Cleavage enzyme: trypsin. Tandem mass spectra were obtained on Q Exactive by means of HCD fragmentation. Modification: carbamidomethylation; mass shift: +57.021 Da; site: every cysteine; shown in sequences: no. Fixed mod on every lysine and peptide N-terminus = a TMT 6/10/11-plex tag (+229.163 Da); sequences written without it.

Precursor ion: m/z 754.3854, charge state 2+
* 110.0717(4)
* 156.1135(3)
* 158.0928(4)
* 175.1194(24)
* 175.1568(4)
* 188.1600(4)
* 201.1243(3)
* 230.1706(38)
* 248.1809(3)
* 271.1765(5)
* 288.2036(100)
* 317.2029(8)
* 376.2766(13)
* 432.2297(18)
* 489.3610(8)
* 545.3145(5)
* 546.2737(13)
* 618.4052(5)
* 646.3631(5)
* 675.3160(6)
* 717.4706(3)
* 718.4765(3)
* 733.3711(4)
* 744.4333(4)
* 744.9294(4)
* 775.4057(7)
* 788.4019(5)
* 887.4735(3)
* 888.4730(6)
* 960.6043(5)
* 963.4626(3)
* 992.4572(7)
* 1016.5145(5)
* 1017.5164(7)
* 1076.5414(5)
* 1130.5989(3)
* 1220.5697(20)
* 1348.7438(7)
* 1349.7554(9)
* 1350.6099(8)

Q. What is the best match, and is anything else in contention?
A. SDLTECGIDIR
Certainty: 0.99

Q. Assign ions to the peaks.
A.
158.0928  y1-NH3
175.1194  y1
230.1706  whole tag
271.1765  y2-NH3
288.2036  y2
317.2029  b1
432.2297  b2
545.3145  b3
646.3631  b4
733.3711  y6
775.4057  b5
963.4626  y8
992.4572  b7
1076.5414  y9
1220.5697  b9
Probable co-eluting peptide: SNDELVEIK, 2+, precursor 752.94. Ions: y1 376.2766, y2 489.3610, b3 546.2737, y3 618.4052, b4 675.3160, y4 717.4706, b5 788.4019, b6 887.4735, b7 1016.5145